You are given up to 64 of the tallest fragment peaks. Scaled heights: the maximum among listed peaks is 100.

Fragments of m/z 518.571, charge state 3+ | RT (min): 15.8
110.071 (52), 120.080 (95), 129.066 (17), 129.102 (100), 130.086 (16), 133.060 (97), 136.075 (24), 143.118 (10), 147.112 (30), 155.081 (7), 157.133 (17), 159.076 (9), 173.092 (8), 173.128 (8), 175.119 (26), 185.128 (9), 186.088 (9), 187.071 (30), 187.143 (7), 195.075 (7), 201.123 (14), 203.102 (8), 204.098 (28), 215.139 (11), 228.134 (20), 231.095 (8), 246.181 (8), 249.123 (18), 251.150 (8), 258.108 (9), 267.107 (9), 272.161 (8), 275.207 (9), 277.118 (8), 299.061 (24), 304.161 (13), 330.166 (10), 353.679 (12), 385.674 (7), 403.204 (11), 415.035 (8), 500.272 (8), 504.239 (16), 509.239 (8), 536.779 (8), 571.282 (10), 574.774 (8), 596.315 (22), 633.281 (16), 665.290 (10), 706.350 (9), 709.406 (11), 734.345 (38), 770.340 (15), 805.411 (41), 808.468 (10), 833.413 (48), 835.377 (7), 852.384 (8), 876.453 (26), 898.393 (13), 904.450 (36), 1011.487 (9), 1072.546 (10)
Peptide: FEEHLQHEAEER
Confidence in the match: almost certain
Elemental formula: C66H96N20O24
Share of listed intensity explained: 24%
Backbone bonds with an ion: 9 of 11
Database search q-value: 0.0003
Observed mass: 1552.691 Da
Residues whose order the peaks leave open: F1-E2, A9-E10
Labelled peaks: 110.07 [immonium H]; 120.08 [immonium F]; 175.12 [y1]; 249.12 [a2]; 277.12 [b2]; 304.16 [y2]; 385.67 [y6^2+]; 504.24 [y4]; 574.77 [y9^2+]; 633.28 [y5]; 770.34 [y6]; 898.39 [y7]; 1011.49 [y8]

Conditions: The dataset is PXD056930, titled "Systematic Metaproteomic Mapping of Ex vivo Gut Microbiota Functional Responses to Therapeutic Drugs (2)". Experimental condition: organism: human gut metagenome; material: feces (ex vivo cultured gut microbiota). The digesting enzyme was trypsin. Tandem mass spectra were obtained on Orbitrap Exploris 480 by means of HCD fragmentation.